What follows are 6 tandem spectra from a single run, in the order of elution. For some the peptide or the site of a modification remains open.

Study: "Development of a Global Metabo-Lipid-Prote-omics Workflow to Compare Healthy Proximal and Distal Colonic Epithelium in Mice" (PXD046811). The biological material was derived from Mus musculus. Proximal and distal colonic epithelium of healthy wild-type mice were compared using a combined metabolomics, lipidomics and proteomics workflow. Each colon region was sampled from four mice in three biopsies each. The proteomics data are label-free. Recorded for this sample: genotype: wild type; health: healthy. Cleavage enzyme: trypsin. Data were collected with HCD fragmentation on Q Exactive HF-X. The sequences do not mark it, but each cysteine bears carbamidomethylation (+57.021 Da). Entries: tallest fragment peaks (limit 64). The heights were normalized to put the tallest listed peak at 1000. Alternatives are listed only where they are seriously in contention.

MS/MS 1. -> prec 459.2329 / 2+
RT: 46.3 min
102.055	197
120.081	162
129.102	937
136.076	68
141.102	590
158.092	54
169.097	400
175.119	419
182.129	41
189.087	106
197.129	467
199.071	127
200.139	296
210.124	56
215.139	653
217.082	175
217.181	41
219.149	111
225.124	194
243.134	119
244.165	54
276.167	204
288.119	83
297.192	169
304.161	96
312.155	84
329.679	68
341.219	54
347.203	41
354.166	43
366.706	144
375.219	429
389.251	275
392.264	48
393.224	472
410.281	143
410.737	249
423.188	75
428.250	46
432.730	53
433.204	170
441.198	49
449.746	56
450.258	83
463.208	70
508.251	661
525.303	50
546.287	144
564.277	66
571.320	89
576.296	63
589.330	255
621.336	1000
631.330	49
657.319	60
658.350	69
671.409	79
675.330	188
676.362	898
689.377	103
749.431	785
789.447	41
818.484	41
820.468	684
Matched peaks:
175.119	y1+
304.161	y2+
433.204	y3+
546.287	y4+
675.330	y5+
243.134	b2+
158.092	y1-NH3+
657.319	y5-H2O+
225.124	b2-H2O+
354.166	b3-H2O+
102.055	a1+
215.139	a2+
Best candidate: ELEIEER, 0.85 or anything else, 0.15

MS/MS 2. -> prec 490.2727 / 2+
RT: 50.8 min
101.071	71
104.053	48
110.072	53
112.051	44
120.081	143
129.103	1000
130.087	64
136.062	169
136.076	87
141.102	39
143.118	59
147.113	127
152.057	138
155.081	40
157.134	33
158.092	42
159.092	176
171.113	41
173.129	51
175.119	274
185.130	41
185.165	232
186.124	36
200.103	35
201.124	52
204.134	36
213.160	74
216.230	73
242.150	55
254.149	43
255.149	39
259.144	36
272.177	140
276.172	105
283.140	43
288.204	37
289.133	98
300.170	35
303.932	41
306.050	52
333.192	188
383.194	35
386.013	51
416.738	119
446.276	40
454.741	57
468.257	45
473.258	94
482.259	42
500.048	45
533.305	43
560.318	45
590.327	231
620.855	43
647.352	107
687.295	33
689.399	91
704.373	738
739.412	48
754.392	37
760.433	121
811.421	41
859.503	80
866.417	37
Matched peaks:
175.119	y1+
647.352	y5+
704.373	y6+
416.738	y7++
276.172	b2+
333.192	b3+
158.092	y1-NH3+
259.144	b2-NH3+
120.081	F immonium
Best candidate: FKGPEFVR, 0.55 or anything else, 0.45
Likely interfering peptide: VLQATVVAVGSGGKGK, charge 3, m/z 490.96; its peaks: y1+ 147.113, y2+ 204.134, b2+ 213.160, y5+ 446.276, y6+ 533.305, y7+ 590.327, y8+ 689.399, y9+ 760.433, y10+ 859.503

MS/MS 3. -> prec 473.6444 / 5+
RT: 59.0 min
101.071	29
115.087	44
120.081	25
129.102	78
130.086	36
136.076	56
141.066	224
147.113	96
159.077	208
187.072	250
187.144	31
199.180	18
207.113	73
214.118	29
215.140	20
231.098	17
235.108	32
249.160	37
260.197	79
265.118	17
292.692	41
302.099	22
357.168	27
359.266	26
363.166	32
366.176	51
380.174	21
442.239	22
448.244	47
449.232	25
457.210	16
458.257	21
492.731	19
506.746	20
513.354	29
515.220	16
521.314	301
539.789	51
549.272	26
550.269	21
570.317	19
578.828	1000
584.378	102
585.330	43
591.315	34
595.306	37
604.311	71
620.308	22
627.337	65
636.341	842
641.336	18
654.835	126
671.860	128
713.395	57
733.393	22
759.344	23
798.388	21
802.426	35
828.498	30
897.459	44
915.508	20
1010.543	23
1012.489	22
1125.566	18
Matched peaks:
147.113	y1+
641.336	y11++
235.108	b2+
1012.489	b9+
802.426	b14++
129.102	y1-H2O+
130.086	y1-NH3+
207.113	a2+
101.071	Q immonium
120.081	F immonium
136.076	Y immonium
Best candidate: FSYMAIIEGAKYTKGDSNIQK, 0.45 or anything else, 0.55

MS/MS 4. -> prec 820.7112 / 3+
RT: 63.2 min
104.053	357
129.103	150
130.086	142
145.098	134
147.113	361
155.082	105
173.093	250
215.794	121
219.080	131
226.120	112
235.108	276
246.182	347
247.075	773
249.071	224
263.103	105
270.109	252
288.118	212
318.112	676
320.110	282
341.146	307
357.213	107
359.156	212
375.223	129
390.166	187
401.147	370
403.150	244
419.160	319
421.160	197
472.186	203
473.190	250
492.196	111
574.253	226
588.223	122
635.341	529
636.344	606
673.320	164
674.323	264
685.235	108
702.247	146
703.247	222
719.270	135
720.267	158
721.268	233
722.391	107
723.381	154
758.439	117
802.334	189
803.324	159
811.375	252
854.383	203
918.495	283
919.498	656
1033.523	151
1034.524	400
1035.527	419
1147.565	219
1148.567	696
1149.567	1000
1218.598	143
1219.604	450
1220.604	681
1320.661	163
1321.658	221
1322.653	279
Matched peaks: nothing assigned
Best candidate: no peptide assigned

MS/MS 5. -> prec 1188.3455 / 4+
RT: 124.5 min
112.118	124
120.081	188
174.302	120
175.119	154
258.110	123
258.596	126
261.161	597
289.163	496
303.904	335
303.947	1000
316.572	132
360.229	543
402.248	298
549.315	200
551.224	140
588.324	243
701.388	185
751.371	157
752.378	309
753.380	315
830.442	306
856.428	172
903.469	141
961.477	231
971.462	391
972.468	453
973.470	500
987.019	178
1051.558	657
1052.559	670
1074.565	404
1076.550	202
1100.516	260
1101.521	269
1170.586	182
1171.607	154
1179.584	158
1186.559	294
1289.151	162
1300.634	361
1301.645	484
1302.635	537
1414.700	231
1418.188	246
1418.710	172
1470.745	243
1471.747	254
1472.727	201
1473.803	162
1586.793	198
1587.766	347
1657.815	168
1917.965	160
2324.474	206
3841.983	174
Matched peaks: nothing assigned
Best candidate: not identified

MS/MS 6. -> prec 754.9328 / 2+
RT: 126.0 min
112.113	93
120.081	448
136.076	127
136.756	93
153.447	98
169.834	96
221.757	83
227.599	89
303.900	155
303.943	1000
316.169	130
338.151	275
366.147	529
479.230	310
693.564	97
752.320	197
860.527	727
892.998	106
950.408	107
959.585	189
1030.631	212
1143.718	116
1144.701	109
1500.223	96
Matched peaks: nothing assigned
Best candidate: not identified